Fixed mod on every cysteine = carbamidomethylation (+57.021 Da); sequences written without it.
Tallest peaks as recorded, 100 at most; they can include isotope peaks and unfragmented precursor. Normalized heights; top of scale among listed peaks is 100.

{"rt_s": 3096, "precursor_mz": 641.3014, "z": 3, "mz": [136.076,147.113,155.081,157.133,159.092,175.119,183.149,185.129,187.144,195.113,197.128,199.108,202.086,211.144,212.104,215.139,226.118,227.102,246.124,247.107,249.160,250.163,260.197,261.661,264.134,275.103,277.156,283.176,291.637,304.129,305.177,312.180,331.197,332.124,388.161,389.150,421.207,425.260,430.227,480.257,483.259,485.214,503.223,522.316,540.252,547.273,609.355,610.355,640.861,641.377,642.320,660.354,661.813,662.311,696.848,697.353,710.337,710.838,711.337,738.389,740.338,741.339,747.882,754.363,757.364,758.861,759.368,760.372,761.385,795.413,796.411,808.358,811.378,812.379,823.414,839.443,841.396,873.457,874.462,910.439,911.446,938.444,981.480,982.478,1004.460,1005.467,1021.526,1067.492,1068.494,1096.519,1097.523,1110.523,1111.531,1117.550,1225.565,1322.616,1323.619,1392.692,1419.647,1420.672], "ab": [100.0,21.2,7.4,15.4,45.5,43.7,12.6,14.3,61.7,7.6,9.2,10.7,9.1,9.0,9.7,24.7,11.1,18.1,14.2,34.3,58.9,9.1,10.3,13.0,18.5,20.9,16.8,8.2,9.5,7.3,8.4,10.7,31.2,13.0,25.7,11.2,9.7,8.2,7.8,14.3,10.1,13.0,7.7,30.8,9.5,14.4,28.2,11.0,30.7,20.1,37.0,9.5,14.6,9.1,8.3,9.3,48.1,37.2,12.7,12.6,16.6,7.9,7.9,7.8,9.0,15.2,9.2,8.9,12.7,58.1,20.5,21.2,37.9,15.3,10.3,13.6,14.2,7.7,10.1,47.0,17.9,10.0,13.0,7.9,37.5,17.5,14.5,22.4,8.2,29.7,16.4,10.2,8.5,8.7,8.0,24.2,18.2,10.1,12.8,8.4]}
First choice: QYGGPPPEWDGESPLHR (firm)
Modified residues: none
Chemical formula: C86H120N24O27
Error: +3.6 ppm
Explained intensity: 51%
Backbone bonds with an ion: 13 of 16
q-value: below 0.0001
From protein: RRM domain-containing protein (DPMN_181080, A0A9D4DDS2)
Position in protein: 164-180
Taxon: Dreissena polymorpha
Neutral mass: 1920.882 Da
Explained peaks: 136.076 -> immonium Y, 795.413 -> y7, 710.337 -> y12^2, 910.439 -> y8, 159.092 -> immonium W, 175.119 -> y1, 710.838 -> y12^2+i, 522.316 -> y4, 1096.519 -> y9, 609.355 -> y5, 388.161 -> b4-H2O, 1322.616 -> y11, 808.358 -> b8-H2O, 275.103 -> b2-NH3, 796.411 -> y7+i, 264.134 -> a2, 1323.619 -> y11+i, 227.102 -> internal-PE, 911.446 -> y8+i, 1097.523 -> y9+i, 758.861 -> y13^2, 661.813 -> y11^2, 261.661 -> y4^2, 485.214 -> b5-H2O, 332.124 -> b3-NH3, 711.337 -> y12^2+2i, 738.389 -> y6, 183.149 -> internal-PL-CO, 389.150 -> b4-NH3, 610.355 -> y5+i, 199.108 -> internal-PE-CO, 312.180 -> y2, 212.104 -> internal-GGP, 421.207 -> internal-PPPE, 540.252 -> y9-NH3^2, 759.368 -> y13^2+i, 662.311 -> y11^2+i, 211.144 -> internal-PL, 305.177 -> y5^2, 425.260 -> y3, 1225.565 -> y10, 503.223 -> b5, 195.113 -> internal-PP, 155.081 -> internal-GP

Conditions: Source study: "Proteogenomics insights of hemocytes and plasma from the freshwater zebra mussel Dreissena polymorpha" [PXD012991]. This one is from Dreissena polymorpha. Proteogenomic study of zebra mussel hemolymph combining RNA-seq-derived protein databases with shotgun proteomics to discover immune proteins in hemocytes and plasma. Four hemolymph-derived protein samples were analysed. For digestion, trypsin was used. Data acquired on Q Exactive.